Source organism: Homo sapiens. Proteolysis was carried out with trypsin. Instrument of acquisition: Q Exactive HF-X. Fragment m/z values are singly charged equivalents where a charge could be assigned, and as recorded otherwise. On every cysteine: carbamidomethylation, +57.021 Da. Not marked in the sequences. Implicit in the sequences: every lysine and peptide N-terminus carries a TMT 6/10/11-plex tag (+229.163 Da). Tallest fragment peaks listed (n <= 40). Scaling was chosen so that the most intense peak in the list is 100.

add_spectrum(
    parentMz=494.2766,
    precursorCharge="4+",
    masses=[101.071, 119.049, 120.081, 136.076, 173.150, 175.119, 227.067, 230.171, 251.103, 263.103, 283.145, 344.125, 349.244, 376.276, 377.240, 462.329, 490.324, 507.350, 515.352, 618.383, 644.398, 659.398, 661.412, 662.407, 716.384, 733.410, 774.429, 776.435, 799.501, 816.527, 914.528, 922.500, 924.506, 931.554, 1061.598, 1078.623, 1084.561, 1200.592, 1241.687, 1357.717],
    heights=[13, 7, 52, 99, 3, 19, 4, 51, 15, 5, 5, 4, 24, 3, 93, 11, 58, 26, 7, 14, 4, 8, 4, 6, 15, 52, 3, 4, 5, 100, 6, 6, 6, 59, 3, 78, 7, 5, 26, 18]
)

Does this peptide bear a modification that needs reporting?
Negative.

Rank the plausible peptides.
FLQDYFDGNLKR (high, 99%)

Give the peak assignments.
101.071	Imm-Q
120.081	Imm-F
136.076	Imm-Y
175.119	y1
230.171	tag ion
263.103	int FD
349.244	a1
377.240	b1
462.329	a2
490.324	b2
515.352	y2-NH3
618.383	b3
716.384	b4-NH3
733.410	b4
799.501	y5-NH3
816.527	y5
914.528	y6-NH3
931.554	y6
1061.598	y7-NH3
1078.623	y7
1241.687	y8

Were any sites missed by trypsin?
It contains 1, located after K11.

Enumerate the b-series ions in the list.
b1, b2, b3 and b4.

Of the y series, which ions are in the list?
y1, y5, y6, y7 and y8.

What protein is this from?
Protein disulfide-isomerase A3 (PDIA3, P30101), residues 352 to 363.